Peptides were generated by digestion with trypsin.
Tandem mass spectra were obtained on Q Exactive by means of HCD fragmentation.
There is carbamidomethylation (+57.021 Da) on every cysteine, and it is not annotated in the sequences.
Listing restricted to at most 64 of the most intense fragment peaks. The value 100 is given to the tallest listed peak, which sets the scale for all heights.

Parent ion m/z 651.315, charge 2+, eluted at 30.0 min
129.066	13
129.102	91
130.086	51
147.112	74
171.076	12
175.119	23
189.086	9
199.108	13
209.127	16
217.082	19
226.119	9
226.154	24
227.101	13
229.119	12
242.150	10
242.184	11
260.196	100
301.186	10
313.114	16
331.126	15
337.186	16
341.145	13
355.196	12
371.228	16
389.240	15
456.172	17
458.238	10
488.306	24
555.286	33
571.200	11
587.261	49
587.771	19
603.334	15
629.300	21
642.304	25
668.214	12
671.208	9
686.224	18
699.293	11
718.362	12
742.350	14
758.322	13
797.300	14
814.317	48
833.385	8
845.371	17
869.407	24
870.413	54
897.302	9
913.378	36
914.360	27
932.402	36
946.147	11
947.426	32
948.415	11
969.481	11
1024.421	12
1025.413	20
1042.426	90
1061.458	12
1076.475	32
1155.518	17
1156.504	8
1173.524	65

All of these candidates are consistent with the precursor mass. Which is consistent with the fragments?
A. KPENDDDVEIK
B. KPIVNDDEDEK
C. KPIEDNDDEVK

KPENDDDVEIK, option A. A count of matched b and y ions gives 18 for A, 6 for B and 6 for C.

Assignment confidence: very high
Assignments: y2 at 260.196, y1-H2O at 129.102, b9 at 1042.426, y1 at 147.112, y10 at 1173.524, y1-NH3 at 130.086, y10 2+ at 587.261, b7 at 814.317, b8 at 913.378, y8 at 947.426, y9 at 1076.475, p-H2O 2+ at 642.304, y4 at 488.306, b2 at 226.154, b9-NH3 at 1025.413, internal PENDDD at 686.224, b10 at 1155.518, internal PEND at 456.172, b3-H2O at 337.186, b2-NH3 at 209.127, y3-H2O at 371.228, y5 at 603.334, y3 at 389.240, b7-NH3 at 797.300, internal PE at 227.101, internal PE-CO at 199.108, b6-H2O 2+ at 341.145, internal VE at 229.119, b9-H2O at 1024.421, y6 at 718.362, b3 at 355.196, internal PENDD at 571.200, b6 at 699.293, y2-H2O at 242.184, y10-NH3 at 1156.504, y7 at 833.385